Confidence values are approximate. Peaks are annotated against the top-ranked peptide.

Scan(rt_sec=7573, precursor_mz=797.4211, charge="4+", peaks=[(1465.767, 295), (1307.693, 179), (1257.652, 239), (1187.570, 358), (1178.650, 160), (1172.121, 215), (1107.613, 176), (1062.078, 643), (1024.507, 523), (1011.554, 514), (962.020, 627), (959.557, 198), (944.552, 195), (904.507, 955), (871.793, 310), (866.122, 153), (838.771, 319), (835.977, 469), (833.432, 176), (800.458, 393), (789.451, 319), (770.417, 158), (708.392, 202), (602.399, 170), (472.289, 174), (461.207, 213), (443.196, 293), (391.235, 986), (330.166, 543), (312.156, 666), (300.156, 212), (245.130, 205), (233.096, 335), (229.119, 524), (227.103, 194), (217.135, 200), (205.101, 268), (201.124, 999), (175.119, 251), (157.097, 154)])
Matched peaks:
y1 +R	175.12
y8 2+	472.29
y12 2+	708.39
y14 2+ +AI	800.46
y15 2+ +A	835.98
y16 2+ +H	904.51
y17 2+ +D	962.02
y18 2+ +V	1011.55
y19 2+ +T	1062.08
y21 2+ +GY	1172.12
y23 2+ +GN	1257.65
y23 3+	838.77
y24 3+ +V	871.79
b2 +DI	229.12
b3 +T	330.17
b4 +M	461.21
b3-H2O	312.16
b4-H2O	443.20
a2	201.12
int VG	157.10
int TM-CO	205.10
int MI-CO	217.14
int TM	233.10
int MI	245.13
Shortlist: {"DITMIVGNGYTVDHAAITLEELRESAVLR": "99%"}
PTMs: none
Formula: C138H228N38O46S
Cleavages seen: 15 of 28
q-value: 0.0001
Source protein: L-erythro-3,5-diaminohexanoate dehydrogenase (kdd, Q8RHX3)
Location: 309-337
Measured neutral mass: 3185.655 Da

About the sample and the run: The sample originates from Fusobacterium nucleatum subsp. nucleatum ATCC 23726. Sample details: strain: ATCC 23726; material: cells; genome: NZ_CP028109.1. For digestion, trypsin was used. Instrument: Orbitrap Fusion; fragmentation: HCD.